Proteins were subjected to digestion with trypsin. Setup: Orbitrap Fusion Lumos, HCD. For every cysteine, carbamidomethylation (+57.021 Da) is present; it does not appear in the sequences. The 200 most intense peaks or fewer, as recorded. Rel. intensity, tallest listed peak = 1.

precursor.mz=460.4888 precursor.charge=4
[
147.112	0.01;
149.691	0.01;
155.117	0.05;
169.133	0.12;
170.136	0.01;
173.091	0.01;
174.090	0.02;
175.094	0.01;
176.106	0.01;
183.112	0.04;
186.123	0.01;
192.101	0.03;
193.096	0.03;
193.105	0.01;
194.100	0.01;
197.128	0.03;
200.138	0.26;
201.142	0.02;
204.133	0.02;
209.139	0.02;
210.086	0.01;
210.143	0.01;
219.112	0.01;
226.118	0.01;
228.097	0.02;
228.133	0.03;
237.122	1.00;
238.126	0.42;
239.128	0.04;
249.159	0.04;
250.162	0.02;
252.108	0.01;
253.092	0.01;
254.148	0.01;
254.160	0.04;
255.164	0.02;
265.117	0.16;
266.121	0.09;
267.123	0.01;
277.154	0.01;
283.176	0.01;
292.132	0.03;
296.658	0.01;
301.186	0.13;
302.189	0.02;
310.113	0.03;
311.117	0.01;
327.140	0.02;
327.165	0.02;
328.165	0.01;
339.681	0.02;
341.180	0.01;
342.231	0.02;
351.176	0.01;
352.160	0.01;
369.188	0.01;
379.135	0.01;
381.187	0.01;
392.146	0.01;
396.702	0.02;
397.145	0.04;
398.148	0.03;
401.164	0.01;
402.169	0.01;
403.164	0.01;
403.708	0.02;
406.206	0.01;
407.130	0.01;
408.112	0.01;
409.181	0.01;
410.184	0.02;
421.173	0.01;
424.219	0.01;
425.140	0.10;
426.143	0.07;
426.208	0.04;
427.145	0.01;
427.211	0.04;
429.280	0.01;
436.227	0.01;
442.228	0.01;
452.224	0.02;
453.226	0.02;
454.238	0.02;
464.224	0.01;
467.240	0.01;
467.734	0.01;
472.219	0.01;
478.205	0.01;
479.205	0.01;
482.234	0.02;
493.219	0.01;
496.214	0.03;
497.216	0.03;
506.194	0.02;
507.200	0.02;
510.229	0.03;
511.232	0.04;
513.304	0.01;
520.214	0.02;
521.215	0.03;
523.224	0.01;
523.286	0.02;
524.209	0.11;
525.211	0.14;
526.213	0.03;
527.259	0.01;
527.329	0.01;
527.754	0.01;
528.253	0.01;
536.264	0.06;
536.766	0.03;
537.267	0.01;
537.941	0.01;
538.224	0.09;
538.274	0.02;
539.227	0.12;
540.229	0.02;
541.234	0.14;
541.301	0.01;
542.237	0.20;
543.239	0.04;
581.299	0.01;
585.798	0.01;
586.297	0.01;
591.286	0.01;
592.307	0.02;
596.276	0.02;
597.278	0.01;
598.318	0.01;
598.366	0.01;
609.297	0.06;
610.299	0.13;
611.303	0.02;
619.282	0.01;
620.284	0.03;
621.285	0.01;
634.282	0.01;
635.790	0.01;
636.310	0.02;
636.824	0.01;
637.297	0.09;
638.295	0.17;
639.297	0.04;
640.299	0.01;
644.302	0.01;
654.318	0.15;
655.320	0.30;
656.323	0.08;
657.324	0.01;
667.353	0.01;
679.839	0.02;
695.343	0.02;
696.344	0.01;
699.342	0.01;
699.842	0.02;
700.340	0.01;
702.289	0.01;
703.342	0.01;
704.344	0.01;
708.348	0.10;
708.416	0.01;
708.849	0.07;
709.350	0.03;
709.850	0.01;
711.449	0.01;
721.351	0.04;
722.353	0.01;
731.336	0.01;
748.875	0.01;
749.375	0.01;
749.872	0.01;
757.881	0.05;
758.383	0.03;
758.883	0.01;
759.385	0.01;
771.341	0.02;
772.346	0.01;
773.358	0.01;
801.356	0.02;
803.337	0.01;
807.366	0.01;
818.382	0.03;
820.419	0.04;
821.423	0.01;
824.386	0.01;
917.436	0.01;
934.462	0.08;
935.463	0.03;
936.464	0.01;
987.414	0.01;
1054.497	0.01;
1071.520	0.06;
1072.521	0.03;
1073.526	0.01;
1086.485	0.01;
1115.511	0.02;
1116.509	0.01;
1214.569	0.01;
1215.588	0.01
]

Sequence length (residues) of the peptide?
17 residues.

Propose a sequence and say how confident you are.
NIPVGSTVHNVEM(diox)KPGK
P(correct): 0.90

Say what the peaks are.
| m/z | ion |
|---|---|
| 147.112 | y1 |
| 186.123 | y2-H2O |
| 200.138 | a2 |
| 201.142 | a2 isotope |
| 204.133 | y2 |
| 228.133 | b2 |
| 283.176 | y3-H2O |
| 296.658 | y5++ |
| 301.186 | y3 |
| 302.189 | y3 isotope |
| 403.708 | y15++++ |
| 429.280 | y4 |
| 467.734 | y8++ |
| 527.259 | y9-H2O++ |
| 527.754 | y9-NH3++ |
| 528.253 | y9-NH3++ isotope |
| 536.264 | y9++ |
| 536.766 | y9++ isotope |
| 537.267 | y9++ 2nd isotope |
| 537.941 | y15+++ |
| 538.274 | y15+++ isotope |
| 585.798 | y10++ |
| 586.297 | y10++ isotope |
| 592.307 | y5 |
| 679.839 | y12++ |
| 699.342 | y13-H2O++ |
| 703.342 | y6-H2O |
| 704.344 | y6-H2O isotope |
| 708.348 | y13++ |
| 708.849 | y13++ isotope |
| 709.350 | y13++ 2nd isotope |
| 709.850 | y13++ 3rd isotope |
| 721.351 | y6 |
| 722.353 | y6 isotope |
| 748.875 | y14-H2O++ |
| 749.375 | y14-NH3++ |
| 749.872 | y14-NH3++ isotope |
| 757.881 | y14++ |
| 758.383 | y14++ isotope |
| 758.883 | y14++ 2nd isotope |
| 759.385 | y14++ 3rd isotope |
| 820.419 | y7 |
| 821.423 | y7 isotope |
| 917.436 | y8-NH3 |
| 934.462 | y8 |
| 935.463 | y8 isotope |
| 936.464 | y8 2nd isotope |
| 1054.497 | y9-NH3 |
| 1071.520 | y9 |
| 1072.521 | y9 isotope |
| 1073.526 | y9 2nd isotope |